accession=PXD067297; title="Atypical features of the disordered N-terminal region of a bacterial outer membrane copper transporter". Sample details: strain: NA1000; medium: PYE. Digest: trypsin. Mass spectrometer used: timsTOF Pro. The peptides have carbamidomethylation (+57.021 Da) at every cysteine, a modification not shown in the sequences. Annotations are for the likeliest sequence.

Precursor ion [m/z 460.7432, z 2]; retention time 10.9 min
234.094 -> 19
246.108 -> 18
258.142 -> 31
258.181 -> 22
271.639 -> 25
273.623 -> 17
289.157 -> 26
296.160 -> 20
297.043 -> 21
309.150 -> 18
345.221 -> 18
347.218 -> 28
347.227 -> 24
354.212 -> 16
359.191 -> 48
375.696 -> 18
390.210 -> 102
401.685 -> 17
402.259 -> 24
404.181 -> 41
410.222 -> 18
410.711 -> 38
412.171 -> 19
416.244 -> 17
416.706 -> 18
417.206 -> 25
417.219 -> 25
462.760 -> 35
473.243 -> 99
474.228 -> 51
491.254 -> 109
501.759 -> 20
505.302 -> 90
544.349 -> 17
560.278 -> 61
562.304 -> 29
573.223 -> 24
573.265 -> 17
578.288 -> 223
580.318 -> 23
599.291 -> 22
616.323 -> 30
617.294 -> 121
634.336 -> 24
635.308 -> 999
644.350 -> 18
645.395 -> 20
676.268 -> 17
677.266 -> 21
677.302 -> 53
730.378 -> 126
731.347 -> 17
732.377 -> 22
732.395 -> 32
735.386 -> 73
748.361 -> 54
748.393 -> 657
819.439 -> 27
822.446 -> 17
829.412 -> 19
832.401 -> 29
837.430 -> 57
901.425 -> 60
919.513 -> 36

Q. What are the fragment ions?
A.
| m/z | ion |
|---|---|
| 390.210 | y4 |
| 491.254 | y5 +T |
| 578.288 | y6 +S |
| 635.308 | y7 +G |
| 748.393 | y8 +L |
| 819.439 | y9 +A |
| 410.222 | y9^2+ |
| 473.243 | y5-H2O |
| 474.228 | y5-NH3 |
| 560.278 | y6-H2O |
| 617.294 | y7-H2O |
| 309.150 | y7-H2O^2+ |
| 730.378 | y8-H2O |
| 258.181 | a3 |
| 246.108 | internal-GST |
| 258.142 | internal-LGS |
| 359.191 | internal-LGST |

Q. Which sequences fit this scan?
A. TALGSTASGR [99%]

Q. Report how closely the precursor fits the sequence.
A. Calculation gives m/z 460.7434, hence an error of -0.5 ppm.